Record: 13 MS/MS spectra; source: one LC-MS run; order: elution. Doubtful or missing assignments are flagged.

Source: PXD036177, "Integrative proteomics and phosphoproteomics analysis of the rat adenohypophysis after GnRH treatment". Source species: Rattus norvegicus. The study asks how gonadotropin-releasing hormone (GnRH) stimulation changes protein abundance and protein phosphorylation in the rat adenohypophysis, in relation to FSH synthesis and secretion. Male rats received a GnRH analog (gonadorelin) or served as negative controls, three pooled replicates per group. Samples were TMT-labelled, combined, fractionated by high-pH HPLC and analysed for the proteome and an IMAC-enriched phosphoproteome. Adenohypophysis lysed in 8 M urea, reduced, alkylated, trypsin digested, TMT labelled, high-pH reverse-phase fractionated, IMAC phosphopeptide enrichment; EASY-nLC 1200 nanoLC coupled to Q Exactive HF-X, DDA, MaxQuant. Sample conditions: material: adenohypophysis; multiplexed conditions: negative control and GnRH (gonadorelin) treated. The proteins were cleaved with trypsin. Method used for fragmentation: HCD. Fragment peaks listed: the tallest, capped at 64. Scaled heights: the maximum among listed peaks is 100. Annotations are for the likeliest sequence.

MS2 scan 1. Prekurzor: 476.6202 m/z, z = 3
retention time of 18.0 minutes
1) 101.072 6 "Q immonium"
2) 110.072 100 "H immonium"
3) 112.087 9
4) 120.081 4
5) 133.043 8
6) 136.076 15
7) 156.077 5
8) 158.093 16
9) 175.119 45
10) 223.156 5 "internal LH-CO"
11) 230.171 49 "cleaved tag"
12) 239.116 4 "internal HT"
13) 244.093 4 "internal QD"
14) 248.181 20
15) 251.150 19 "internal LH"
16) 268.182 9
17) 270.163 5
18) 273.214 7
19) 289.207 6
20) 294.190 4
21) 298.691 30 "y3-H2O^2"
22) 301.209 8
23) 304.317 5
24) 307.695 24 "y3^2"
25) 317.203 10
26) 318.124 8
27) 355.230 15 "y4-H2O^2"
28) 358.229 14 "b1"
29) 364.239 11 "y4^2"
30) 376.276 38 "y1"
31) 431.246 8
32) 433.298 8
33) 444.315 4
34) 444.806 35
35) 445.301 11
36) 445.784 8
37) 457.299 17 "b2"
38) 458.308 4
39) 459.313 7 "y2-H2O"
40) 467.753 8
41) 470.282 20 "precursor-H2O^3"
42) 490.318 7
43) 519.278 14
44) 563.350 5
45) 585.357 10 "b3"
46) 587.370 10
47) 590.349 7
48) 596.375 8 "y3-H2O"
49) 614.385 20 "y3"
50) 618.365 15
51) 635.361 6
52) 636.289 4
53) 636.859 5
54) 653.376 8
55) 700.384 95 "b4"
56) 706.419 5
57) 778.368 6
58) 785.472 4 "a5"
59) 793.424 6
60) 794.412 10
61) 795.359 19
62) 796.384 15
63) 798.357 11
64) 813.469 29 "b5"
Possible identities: {"(+229.16)-QVQDLHTK(+229.16) with an M+1 precursor": "98%"}
Bonds covered: 6 of 7; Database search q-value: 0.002; Measured neutral mass: 1426.839 Da (M+1 peak)

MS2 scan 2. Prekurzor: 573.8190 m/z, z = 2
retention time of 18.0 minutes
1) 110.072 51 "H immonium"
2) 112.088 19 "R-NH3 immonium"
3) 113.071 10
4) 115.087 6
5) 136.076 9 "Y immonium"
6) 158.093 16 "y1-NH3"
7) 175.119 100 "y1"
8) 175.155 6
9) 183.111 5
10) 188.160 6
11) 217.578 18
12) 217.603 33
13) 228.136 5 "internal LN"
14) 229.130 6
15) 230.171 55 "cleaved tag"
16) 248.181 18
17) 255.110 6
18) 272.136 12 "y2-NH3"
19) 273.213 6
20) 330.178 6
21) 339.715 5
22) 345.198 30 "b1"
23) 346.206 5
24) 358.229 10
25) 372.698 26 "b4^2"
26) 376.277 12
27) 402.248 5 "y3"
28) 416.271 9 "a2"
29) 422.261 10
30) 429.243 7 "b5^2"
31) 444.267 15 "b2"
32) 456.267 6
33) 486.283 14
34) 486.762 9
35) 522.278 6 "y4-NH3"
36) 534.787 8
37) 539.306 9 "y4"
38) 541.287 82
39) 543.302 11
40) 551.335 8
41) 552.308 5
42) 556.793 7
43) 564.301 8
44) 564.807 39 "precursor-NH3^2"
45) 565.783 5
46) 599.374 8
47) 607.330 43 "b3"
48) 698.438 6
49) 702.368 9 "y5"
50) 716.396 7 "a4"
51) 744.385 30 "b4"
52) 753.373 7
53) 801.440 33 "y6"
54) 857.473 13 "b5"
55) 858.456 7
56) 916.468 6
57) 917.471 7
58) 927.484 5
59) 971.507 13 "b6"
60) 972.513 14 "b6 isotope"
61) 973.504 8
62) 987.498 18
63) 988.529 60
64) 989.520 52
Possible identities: {"(+229.16)-DVYHLNR with an M+1 precursor": "99%"}
Bonds covered: 6 of 6; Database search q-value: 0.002; Measured neutral mass: 1145.623 Da (M+1 peak)

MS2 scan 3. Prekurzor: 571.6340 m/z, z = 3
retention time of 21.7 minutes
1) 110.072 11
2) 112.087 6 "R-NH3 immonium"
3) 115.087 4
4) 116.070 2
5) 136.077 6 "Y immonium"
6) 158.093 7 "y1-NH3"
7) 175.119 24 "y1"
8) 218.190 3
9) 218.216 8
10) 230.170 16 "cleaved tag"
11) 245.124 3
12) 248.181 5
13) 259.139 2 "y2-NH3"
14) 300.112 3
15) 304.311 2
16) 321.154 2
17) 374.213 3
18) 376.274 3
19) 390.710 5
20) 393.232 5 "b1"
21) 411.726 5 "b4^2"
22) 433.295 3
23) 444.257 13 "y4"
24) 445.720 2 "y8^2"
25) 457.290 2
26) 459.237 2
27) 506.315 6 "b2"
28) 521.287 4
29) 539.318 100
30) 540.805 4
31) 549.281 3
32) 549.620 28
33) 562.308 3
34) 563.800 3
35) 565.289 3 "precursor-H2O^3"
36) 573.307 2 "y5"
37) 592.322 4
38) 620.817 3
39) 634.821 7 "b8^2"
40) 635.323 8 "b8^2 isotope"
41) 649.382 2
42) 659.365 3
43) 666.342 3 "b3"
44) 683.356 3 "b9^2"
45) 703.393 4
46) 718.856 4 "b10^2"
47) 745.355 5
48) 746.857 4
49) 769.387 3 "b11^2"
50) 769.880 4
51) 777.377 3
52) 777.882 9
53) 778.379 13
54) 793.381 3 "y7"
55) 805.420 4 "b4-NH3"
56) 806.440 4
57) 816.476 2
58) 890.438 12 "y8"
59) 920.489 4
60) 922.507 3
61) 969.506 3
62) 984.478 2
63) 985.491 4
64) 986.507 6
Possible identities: {"(+229.16)-YIC(+57.02)RPGYEPATR with an M+1 precursor": "99%"}
Bonds covered: 10 of 11; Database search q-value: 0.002; Measured neutral mass: 1711.880 Da (M+1 peak)

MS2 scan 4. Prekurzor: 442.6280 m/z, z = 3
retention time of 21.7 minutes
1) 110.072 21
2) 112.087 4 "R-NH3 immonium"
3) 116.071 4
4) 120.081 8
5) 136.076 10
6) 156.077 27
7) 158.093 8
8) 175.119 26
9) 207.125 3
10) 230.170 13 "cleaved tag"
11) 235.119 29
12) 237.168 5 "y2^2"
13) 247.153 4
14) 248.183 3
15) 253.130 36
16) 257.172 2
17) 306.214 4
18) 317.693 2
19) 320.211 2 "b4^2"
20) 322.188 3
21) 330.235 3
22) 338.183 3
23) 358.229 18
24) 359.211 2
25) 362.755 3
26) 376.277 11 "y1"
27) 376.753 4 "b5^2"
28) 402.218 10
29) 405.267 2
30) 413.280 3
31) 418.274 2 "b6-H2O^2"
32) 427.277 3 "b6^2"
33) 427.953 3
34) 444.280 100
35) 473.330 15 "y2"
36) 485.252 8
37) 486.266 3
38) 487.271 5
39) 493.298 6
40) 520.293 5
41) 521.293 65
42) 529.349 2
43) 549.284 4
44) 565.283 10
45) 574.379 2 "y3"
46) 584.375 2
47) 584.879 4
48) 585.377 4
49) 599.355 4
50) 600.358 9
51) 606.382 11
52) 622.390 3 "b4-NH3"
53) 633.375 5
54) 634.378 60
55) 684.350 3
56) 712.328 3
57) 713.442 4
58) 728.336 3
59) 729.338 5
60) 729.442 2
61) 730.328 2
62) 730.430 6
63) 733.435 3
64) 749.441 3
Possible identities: {"(+229.16)-RGPVLTPK(+229.16)": "45%", "something else": "55%"}
Measured neutral mass: 1324.862 Da

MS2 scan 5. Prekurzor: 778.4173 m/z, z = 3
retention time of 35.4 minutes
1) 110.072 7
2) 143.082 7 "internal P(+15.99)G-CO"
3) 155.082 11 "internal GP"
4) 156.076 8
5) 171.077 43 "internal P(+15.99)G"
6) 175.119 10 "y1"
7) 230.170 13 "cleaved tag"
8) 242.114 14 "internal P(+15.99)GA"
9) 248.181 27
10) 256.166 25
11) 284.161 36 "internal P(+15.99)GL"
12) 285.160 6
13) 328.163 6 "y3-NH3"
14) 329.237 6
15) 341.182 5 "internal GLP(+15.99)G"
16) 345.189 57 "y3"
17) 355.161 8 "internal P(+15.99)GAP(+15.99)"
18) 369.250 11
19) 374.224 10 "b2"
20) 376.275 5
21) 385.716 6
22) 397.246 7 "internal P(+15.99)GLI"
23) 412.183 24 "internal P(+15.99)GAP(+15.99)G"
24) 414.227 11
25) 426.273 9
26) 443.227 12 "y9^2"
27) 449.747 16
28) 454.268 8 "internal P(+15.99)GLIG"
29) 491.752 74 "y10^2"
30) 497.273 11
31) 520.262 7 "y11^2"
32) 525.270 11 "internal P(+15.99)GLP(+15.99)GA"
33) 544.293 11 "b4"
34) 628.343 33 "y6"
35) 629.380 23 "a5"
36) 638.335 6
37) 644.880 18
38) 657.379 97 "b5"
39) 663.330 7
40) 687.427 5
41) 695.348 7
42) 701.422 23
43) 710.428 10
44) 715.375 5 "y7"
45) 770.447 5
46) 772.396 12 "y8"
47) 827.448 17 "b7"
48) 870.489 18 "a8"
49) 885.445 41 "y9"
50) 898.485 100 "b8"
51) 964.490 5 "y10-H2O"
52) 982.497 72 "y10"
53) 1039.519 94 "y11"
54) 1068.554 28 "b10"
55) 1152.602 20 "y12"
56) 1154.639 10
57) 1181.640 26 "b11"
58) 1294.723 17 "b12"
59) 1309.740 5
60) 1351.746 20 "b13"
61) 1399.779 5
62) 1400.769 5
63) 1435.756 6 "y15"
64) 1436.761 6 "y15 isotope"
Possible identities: {"(+229.16)-GSP(+15.99)GLP(+15.99)GAP(+15.99)GLIGPP(+15.99)GSP(+15.99)GIP(+15.99)GR": "75%", "something else": "25%"}
Measured neutral mass: 2332.230 Da

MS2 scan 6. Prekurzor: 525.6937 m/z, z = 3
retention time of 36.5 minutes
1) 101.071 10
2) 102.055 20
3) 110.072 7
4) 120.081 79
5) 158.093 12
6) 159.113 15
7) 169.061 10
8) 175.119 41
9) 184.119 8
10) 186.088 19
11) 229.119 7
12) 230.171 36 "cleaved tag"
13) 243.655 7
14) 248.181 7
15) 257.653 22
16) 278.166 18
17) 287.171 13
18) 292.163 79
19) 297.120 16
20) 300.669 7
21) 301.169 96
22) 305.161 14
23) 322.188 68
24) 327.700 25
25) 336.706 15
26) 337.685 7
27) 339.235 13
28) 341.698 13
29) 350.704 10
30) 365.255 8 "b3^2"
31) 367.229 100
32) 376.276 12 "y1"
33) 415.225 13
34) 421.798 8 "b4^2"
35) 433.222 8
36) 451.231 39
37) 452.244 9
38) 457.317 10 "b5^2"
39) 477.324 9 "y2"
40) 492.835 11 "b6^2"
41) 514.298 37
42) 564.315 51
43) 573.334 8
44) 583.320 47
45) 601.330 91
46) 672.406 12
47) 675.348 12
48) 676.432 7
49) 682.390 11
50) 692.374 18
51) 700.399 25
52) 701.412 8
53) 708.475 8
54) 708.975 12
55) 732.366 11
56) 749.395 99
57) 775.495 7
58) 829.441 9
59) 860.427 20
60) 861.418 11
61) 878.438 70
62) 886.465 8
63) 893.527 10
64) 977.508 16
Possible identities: {"(+229.16)-K(+229.16)AALAALTK(+229.16) with an M+1 precursor": "60%", "something else": "40%"}
Measured neutral mass: 1574.059 Da (M+1 peak)

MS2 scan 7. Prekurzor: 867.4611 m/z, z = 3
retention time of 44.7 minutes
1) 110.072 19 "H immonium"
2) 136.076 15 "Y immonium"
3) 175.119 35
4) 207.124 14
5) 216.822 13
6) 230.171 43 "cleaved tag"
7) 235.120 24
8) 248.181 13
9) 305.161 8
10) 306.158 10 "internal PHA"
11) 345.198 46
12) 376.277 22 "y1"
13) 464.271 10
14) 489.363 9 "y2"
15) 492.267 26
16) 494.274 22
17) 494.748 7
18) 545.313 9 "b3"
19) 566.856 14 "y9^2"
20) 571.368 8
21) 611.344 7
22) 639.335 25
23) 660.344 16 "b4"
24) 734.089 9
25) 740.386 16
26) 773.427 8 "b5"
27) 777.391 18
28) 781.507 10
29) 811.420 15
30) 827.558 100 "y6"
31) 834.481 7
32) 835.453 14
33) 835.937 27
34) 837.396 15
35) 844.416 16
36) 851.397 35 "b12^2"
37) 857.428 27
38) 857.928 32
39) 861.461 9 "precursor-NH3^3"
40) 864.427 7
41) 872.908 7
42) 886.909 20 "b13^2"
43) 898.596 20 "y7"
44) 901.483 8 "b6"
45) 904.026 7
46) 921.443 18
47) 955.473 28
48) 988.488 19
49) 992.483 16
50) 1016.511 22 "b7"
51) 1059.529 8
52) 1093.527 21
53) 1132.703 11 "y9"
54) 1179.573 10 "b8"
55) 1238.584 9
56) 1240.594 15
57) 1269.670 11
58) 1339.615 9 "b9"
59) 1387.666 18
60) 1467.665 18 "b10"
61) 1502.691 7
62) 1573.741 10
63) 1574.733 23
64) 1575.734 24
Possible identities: {"(+229.16)-SLDDLQDYC(+57.02)QPHAPGALLK(+229.16) with an M+1 precursor": "99%"}
Bonds covered: 12 of 18; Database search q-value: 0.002; Measured neutral mass: 2599.361 Da (M+1 peak)

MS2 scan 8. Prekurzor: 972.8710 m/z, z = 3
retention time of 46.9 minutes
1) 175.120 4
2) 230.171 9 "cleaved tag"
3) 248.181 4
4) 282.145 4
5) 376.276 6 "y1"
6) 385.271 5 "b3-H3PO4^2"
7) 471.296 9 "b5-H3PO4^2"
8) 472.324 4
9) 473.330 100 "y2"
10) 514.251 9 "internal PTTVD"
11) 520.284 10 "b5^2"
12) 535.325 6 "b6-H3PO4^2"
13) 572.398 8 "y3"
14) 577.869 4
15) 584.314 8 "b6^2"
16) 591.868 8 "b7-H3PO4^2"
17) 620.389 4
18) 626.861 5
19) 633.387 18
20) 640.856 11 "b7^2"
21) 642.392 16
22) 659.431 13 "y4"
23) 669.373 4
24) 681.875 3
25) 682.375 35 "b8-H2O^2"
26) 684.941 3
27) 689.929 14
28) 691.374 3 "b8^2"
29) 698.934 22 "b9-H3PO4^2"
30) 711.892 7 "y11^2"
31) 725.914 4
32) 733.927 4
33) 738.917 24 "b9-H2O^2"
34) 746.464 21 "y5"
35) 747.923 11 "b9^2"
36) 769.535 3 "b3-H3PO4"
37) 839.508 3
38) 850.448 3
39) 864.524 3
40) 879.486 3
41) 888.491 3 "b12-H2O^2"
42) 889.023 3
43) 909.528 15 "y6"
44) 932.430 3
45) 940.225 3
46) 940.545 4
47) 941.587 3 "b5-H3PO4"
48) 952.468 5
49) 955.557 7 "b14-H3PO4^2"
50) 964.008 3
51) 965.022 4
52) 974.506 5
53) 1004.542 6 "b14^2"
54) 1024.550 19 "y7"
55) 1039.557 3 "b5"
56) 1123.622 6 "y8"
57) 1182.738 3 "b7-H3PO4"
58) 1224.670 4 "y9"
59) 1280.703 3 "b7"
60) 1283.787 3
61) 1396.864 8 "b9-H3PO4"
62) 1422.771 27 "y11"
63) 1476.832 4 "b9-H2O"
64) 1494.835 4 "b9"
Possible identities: {"(+229.16)-K(+229.16)LS(+79.97)GDQITLPTTVDYSSVPK(+229.16)": "98%"}
Bonds covered: 14 of 19; Measured neutral mass: 2915.591 Da

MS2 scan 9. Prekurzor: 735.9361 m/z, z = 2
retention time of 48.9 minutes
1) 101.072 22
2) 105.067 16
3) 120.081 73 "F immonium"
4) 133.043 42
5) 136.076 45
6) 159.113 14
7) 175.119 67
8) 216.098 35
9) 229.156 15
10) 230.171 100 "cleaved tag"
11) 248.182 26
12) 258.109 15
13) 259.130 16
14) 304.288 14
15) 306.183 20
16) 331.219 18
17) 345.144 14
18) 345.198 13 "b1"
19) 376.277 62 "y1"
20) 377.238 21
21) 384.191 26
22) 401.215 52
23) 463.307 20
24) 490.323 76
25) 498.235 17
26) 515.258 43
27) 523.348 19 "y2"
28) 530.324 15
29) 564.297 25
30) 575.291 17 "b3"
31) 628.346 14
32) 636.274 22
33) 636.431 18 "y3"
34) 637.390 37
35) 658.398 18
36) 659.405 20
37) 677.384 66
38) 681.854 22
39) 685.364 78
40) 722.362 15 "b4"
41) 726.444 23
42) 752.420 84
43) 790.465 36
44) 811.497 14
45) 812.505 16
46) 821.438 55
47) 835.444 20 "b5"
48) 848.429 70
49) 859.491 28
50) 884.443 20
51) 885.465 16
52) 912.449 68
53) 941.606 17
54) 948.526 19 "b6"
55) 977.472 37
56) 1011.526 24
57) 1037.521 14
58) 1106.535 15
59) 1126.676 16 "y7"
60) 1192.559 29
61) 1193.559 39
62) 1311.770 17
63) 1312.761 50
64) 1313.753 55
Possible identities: {"(+229.16)-DTEFILFK(+229.16)": "75%", "something else": "25%"}
Measured neutral mass: 1469.858 Da

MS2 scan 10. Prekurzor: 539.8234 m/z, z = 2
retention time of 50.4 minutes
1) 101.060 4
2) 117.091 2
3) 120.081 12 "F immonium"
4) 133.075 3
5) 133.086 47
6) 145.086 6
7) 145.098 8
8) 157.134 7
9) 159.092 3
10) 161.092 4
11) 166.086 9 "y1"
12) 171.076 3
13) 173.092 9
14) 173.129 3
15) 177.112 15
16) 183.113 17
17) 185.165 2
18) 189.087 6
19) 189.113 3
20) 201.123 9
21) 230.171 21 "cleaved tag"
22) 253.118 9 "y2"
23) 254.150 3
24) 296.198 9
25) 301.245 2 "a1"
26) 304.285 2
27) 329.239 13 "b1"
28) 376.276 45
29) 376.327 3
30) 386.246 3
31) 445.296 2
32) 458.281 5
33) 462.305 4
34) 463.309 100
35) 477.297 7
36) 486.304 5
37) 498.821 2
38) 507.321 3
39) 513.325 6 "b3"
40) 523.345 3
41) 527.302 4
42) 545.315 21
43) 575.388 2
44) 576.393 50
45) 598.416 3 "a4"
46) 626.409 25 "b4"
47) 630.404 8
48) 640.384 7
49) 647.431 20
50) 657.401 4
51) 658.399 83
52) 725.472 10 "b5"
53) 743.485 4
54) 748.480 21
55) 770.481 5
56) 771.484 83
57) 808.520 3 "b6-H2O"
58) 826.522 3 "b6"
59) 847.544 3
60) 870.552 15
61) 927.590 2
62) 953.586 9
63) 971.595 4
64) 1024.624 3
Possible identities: {"(+229.16)-VPSLVTSF": "85%", "something else": "15%"}
Bonds covered: 6 of 7; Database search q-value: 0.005; Measured neutral mass: 1077.632 Da

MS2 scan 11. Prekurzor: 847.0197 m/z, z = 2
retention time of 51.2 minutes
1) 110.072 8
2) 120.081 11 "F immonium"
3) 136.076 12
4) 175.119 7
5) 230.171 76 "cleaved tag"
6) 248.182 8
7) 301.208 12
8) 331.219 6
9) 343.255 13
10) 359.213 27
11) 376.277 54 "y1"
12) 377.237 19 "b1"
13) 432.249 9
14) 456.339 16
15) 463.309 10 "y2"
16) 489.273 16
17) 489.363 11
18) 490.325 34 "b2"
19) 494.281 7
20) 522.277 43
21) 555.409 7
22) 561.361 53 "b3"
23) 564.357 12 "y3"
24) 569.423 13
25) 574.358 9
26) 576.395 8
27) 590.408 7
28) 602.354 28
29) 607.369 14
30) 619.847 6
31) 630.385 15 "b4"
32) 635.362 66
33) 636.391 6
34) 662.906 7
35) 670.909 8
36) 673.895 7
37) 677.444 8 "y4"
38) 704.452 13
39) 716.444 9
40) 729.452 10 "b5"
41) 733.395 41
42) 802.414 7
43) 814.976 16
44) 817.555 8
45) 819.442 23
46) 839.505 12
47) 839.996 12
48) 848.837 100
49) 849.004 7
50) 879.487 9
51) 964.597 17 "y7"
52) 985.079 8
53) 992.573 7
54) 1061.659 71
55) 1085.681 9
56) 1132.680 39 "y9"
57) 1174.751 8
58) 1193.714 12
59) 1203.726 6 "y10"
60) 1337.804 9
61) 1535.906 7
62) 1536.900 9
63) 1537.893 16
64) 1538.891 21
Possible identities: {"(+229.16)-FLAS(-18.01)VSTVLTSK(+229.16)": "90%"}
Bonds covered: 9 of 11; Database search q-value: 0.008; Measured neutral mass: 1692.025 Da

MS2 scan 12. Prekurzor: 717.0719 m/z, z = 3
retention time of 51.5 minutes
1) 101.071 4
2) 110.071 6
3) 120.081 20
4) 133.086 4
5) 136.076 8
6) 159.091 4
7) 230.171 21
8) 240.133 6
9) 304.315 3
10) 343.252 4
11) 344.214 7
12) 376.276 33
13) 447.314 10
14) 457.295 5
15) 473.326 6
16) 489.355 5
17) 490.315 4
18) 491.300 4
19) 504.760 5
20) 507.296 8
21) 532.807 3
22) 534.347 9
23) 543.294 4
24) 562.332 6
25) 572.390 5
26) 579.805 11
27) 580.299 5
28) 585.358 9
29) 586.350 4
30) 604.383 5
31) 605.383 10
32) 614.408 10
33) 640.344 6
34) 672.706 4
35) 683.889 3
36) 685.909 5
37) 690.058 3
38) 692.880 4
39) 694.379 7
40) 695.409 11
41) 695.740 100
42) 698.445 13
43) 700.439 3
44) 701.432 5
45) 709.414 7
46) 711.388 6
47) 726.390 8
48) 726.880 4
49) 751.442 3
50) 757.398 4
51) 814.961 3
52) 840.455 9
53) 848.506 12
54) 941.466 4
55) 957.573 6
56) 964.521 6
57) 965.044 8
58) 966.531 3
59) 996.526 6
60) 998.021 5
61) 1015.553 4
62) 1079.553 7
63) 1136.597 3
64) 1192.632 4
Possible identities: no reliable match
Measured neutral mass: 2148.194 Da

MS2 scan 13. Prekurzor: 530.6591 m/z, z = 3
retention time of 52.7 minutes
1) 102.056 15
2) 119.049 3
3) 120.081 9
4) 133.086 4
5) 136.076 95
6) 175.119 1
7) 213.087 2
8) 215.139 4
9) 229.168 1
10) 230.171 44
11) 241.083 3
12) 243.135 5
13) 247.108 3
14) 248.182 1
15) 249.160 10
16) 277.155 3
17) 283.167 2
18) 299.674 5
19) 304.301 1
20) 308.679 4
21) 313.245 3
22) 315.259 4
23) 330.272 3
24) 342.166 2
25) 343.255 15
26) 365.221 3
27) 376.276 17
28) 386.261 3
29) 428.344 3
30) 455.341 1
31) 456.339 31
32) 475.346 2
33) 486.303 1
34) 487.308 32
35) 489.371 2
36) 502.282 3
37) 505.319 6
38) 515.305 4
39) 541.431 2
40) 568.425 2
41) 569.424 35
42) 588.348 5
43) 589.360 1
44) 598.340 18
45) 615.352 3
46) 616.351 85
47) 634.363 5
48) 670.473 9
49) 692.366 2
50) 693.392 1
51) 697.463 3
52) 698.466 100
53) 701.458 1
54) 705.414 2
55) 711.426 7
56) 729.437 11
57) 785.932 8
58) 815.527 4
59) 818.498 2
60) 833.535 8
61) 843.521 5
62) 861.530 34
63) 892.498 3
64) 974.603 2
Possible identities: unassigned
Measured neutral mass: 1588.955 Da